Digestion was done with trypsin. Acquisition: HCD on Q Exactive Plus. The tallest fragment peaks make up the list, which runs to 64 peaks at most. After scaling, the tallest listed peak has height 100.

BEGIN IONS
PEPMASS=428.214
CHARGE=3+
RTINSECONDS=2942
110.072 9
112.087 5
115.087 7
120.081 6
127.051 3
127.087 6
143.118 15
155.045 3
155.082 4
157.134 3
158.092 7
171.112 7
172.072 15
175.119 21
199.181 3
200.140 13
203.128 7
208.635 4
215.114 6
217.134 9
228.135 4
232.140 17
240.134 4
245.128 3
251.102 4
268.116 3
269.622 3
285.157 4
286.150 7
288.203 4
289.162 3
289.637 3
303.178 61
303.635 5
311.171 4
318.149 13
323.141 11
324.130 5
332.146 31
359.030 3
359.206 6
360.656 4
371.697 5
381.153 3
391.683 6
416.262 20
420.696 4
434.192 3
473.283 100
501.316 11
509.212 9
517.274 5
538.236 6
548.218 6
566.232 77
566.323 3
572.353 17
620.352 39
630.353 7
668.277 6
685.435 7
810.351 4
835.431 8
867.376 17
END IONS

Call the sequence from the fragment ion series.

The precursor, m/z 428.214 with charge state 3+, has neutral mass 1281.620 Da.

The y-ion series, read from the C-terminus, with a start of 19.018 (water plus a proton):
y1 175.119: +156.101 = R
y2 232.140: +57.021 = G
y3 303.178: +71.038 = A
y4 416.262: +113.084 = L/I
y5 473.283: +57.021 = G
y6 620.352: +147.069 = F
Going from the last y ion to the whole peptide (MH+): 662.28 = an unread stretch

b ions, from the N-terminus, starting at a proton (1.007):
b ion 324.130: +323.123 = a gap consistent with H + W
b ion 381.153: +57.023 = G
b ion 509.212: +128.059 = a gap consistent with Q, or A + G
b ion 566.232: +57.020 = G
b ion 810.351: +244.119 = a gap consistent with F + P, or L/I + M
b ion 867.376: +57.025 = G

The complement of y 620.352 lies 97.05 from b 566.232: P

Partial sequence: [323.123]G[128.059]GPFGLAGR. Mass does not tell L from I, so L stands for either.

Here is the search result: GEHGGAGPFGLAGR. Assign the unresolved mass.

GEH accounts for the 323.123 gap (calc. 323.123).
GA accounts for the 128.059 gap (calc. 128.059).
Its calculated mass is 1281.621 Da, and the precursor gives 1281.620.

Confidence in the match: 99%
Annotation:
473.283,y5
566.232,b7
303.178,y3
620.352,y6
332.146,b8^2
175.119,y1
416.262,y4
232.140,y2
867.376,b10
143.118,int GL-CO
323.141,b8-H2O^2
509.212,b6
110.072,imm. H
217.134,int PF-CO
171.112,int GL
158.092,y1-NH3
286.150,y3-NH3
120.081,imm. F
215.114,y2-NH3
538.236,a7
127.087,int GP-CO
359.206,y7^2
548.218,b7-H2O
112.087,imm. R-NH3
324.130,b3
155.082,int GP
208.635,y4^2
810.351,b9
381.153,b4
434.192,b10^2
245.128,int PF